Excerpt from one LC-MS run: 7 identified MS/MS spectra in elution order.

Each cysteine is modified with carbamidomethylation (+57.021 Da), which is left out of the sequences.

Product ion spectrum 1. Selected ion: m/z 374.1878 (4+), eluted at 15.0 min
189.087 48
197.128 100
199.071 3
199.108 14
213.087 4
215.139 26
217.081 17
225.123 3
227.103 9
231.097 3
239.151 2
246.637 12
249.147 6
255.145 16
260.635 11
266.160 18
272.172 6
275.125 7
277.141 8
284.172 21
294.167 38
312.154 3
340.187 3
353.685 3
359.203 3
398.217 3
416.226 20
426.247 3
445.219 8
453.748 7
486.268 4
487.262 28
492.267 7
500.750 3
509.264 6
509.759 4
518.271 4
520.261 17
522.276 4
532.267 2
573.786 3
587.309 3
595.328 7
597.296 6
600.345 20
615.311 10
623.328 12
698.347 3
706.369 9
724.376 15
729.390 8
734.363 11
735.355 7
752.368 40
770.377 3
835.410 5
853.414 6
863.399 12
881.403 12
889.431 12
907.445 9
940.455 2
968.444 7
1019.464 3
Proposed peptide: EISEETVREHHK
Reliability: fairly confident
Runners-up: nothing close
PTMs: none
Formula: C62H100N20O23
Fragment annotation: 215.139 [a2+] | 225.123 [b2-H2O+] | 266.160 [y2-H2O+] | 284.172 [y2+] | 312.154 [b3-H2O+] | 353.685 [y5++] | 453.748 [y7++] | 509.264 [y8-H2O++] | 509.759 [y8-NH3++] | 518.271 [y8++] | 532.267 [y4-H2O+] | 573.786 [y9-H2O++] | 706.369 [y5+]

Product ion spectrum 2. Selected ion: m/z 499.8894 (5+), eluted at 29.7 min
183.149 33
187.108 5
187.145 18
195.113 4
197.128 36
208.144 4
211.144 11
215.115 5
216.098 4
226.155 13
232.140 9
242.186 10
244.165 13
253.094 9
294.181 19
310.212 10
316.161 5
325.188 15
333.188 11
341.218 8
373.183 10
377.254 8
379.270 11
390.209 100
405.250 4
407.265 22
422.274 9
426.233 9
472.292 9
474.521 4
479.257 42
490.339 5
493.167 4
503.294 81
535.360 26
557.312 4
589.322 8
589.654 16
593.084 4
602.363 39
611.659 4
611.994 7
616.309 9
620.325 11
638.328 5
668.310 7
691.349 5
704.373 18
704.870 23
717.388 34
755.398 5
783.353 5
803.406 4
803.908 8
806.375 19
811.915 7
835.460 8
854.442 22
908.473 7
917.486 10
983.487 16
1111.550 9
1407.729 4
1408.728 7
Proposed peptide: KPPVIKPINTPAKQEHDVLGTGR
Reliability: confident
Runners-up: nothing close
PTMs: none
Formula: C111H187N33O32
Fragment annotation: 183.149 [PI-CO internal] | 195.113 [PP internal] | 197.128 [PV internal] | 208.144 [b2-H2O+] | 211.144 [PI internal] | 215.115 [y2-NH3+] | 216.098 [NT internal] | 226.155 [b2+] | 232.140 [y2+] | 242.186 [IK internal] | 253.094 [HD internal] | 294.181 [PPV internal] | 310.212 [PVI internal] | 316.161 [y3-NH3+] | 325.188 [PIN internal] | 333.188 [y3+] | 373.183 [y4-NH3+] | 390.209 [y4+] | 405.250 [b4-NH3+] | 407.265 [PPVI internal] | 422.274 [b4+] | 426.233 [PINT internal] | 503.294 [y5+] | 535.360 [b5+] | 602.363 [y6+] | 611.659 [y17+++] | 611.994 [y17+++ 13C] | 620.325 [y11++] | 691.349 [PAKQEH internal] | 704.373 [y13++] | 704.870 [y13++ 13C] | 717.388 [y7+] | 803.406 [y15-NH3++] | 803.908 [y15-NH3++ 13C] | 811.915 [y15++] | 854.442 [y8+] | 908.473 [y17-NH3++] | 983.487 [y9+] | 1111.550 [y10+] | 1407.729 [y13+] | 1408.728 [y13+ 13C]

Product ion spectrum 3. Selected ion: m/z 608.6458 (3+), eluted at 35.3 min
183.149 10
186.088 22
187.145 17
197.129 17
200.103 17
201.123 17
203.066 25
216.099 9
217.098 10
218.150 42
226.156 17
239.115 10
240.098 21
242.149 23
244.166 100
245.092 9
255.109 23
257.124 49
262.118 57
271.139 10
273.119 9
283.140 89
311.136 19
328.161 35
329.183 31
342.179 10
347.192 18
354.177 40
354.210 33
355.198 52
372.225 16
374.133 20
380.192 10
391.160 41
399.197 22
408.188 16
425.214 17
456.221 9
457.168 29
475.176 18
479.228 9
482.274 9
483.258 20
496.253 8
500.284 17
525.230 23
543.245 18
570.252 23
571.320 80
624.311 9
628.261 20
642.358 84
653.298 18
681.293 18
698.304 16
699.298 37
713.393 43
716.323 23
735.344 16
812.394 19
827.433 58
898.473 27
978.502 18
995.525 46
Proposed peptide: SDGNTIGAIPANAAAQQPK
Reliability: confident
Runners-up: nothing close
PTMs: none
Formula: C76H126N24O28
Fragment annotation: 186.088 [AN internal] | 200.103 [AQ internal] | 203.066 [b2+] | 216.099 [NT internal] | 226.156 [y2-H2O+] | 242.149 [IGA internal] | 244.166 [y2+] | 255.109 [GNT-H2O internal] | 257.124 [QQ internal] | 271.139 [AAQ internal] | 273.119 [GNT internal] | 283.140 [PAN internal] | 328.161 [AQQ internal] | 329.183 [NTI internal] | 342.179 [AAAQ internal] | 354.177 [QQP internal] | 355.198 [y3-NH3+] | 372.225 [y3+] | 374.133 [b4+] | 399.197 [AAQQ internal] | 425.214 [AQQP internal] | 457.168 [b5-H2O+] | 475.176 [b5+] | 482.274 [y4-H2O+] | 483.258 [y4-NH3+] | 496.253 [PANAAA internal] | 500.284 [y4+] | 570.252 [b6-H2O+] | 571.320 [y5+] | 628.261 [b7-NH3+] | 642.358 [y6+] | 698.304 [b8-H2O+] | 699.298 [b8-NH3+] | 713.393 [y7+] | 716.323 [b8+] | 827.433 [y8+] | 898.473 [y9+] | 978.502 [y10-NH3+] | 995.525 [y10+]

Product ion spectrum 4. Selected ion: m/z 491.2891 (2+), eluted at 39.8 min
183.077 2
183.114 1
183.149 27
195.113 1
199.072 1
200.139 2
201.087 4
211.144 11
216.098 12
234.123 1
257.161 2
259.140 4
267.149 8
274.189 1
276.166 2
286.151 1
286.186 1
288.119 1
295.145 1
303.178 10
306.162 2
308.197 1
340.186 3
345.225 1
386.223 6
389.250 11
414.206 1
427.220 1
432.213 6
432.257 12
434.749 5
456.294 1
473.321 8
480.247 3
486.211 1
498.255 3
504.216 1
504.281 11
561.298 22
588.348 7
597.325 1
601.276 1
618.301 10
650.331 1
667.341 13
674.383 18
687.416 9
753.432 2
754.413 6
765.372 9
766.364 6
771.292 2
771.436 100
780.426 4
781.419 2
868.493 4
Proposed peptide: LPPLESAVR
Reliability: confident
Runners-up: nothing close
PTMs: none
Formula: C44H76N12O13
Fragment annotation: 183.149 [a2+] | 195.113 [PP internal] | 211.144 [b2+] | 257.161 [y2-NH3+] | 274.189 [y2+] | 288.119 [ESA internal] | 308.197 [b3+] | 340.186 [PLE internal] | 345.225 [y3+] | 386.223 [y7++] | 427.220 [PLES internal] | 432.257 [y4+] | 434.749 [y8++] | 498.255 [PLESA internal] | 561.298 [y5+] | 597.325 [PLESAV internal] | 674.383 [y6+] | 753.432 [y7-H2O+] | 754.413 [y7-NH3+] | 771.436 [y7+] | 868.493 [y8+]

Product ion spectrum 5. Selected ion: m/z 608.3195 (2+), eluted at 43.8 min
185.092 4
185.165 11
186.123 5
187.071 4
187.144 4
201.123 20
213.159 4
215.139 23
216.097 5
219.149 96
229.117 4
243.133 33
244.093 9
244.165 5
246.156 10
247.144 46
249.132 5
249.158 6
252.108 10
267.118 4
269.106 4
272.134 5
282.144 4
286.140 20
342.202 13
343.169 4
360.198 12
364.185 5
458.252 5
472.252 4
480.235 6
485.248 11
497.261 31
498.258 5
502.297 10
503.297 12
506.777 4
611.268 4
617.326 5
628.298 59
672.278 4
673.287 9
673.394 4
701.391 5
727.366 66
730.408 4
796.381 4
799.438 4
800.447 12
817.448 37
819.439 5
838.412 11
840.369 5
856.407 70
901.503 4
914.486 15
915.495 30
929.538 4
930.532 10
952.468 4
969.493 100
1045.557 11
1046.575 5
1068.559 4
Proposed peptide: FVLEVMHNAR
Reliability: confident
Runners-up: nothing close
PTMs: none
Formula: C54H86N16O14S
Fragment annotation: 185.165 [VL-CO internal] | 201.123 [EV-CO internal] | 213.159 [VL internal] | 215.139 [LE-CO internal] | 219.149 [a2+] | 229.117 [EV internal] | 243.133 [LE internal] | 246.156 [y2+] | 247.144 [b2+] | 252.108 [HN internal] | 269.106 [MH internal] | 342.202 [VLE internal] | 343.169 [y3-NH3+] | 360.198 [y3+] | 364.185 [y6++] | 480.235 [y4-NH3+] | 485.248 [y8++] | 497.261 [y4+] | 611.268 [y5-NH3+] | 628.298 [y5+] | 727.366 [y6+] | 856.407 [y7+] | 952.468 [b8-H2O+] | 969.493 [y8+] | 1068.559 [y9+]

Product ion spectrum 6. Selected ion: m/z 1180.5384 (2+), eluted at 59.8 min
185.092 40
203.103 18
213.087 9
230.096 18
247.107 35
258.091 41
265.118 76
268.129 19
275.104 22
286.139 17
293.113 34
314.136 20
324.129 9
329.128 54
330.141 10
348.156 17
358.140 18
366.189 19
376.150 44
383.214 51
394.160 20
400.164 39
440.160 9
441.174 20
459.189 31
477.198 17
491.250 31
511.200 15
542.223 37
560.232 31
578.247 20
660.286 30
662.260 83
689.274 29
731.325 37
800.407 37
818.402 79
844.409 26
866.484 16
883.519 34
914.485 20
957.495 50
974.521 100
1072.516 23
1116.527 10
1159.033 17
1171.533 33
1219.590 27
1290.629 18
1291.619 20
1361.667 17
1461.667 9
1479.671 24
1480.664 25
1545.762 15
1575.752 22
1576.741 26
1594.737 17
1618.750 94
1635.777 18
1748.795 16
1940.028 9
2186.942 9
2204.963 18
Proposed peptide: EYTTTEPCAAFDLLAGECRR
Reliability: fairly confident
Runners-up: nothing close
PTMs: only the fixed ones
Formula: C99H154N28O35S2
Fragment annotation: 185.092 [TT-H2O internal] | 203.103 [TT internal] | 230.096 [PC-CO internal] | 258.091 [PC internal] | 265.118 [a2+] | 275.104 [b2-H2O+] | 293.113 [b2+] | 329.128 [PCA internal] | 376.150 [b3-H2O+] | 394.160 [b3+] | 400.164 [PCAA internal] | 477.198 [b4-H2O+] | 491.250 [y3+] | 578.247 [b5-H2O+] | 660.286 [y5-NH3+] | 662.260 [PCAAFD internal] | 731.325 [y6-NH3+] | 844.409 [y7-NH3+] | 957.495 [y8-NH3+] | 974.521 [y8+] | 1072.516 [y9-NH3+] | 1171.533 [prec-H2O++] | 1219.590 [y10-NH3+] | 1290.629 [y11-NH3+] | 1361.667 [y12-NH3+] | 1618.750 [y14-NH3+] | 1635.777 [y14+]

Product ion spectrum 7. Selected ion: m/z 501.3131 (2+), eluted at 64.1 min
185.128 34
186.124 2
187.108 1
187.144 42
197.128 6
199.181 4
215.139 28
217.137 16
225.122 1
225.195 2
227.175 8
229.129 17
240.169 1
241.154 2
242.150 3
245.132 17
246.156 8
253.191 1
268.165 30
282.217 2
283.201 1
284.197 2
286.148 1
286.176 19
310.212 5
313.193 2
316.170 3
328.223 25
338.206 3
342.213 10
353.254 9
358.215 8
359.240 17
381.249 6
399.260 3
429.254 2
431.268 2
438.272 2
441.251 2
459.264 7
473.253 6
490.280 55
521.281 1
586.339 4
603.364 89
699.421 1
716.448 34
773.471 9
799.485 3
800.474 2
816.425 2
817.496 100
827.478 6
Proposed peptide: AITLLMIAR
Reliability: confident
Runners-up: nothing close
PTMs: none
Formula: C45H84N12O11S
Fragment annotation: 185.128 [b2+] | 187.144 [IT-CO internal] | 197.128 [IT-H2O internal] | 199.181 [LL-CO internal] | 215.139 [IT internal] | 217.137 [LM-CO internal] | 227.175 [LL internal] | 229.129 [y2-NH3+] | 245.132 [LM internal] | 246.156 [y2+] | 268.165 [b3-H2O+] | 286.176 [b3+] | 310.212 [ITL-H2O internal] | 316.170 [MIA internal] | 328.223 [ITL internal] | 342.213 [y3-NH3+] | 358.215 [LLM internal] | 359.240 [y3+] | 381.249 [b4-H2O+] | 399.260 [b4+] | 429.254 [LMIA internal] | 459.264 [TLLM internal] | 473.253 [y4-NH3+] | 490.280 [y4+] | 586.339 [y5-NH3+] | 603.364 [y5+] | 699.421 [y6-NH3+] | 716.448 [y6+] | 799.485 [y7-H2O+] | 800.474 [y7-NH3+] | 817.496 [y7+]

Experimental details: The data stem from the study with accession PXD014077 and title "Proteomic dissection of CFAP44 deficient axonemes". The sample is from Leishmania mexicana MHOM/GT/2001/U1103. The study asks how loss of the axonemal protein CFAP44 changes the protein composition of the Leishmania mexicana flagellar axoneme. Flagellar skeletons were purified from CFAP44 knockout promastigotes and the parental Cas9 T7 line and compared by label-free quantitative proteomics. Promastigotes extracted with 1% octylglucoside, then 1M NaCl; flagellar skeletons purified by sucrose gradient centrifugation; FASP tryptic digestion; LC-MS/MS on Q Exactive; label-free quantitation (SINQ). Recorded for this sample: strain: MHOM/GT/2001/U1103 Cas9 T7; material: flagellar skeletons (axonemes) of promastigotes; genotype: parental (Cas9 T7); extract: detergent- and salt-insoluble flagellar skeleton fraction. The peptides result from digestion with trypsin. The instrument in this experiment was Q Exactive; ions were fragmented by HCD.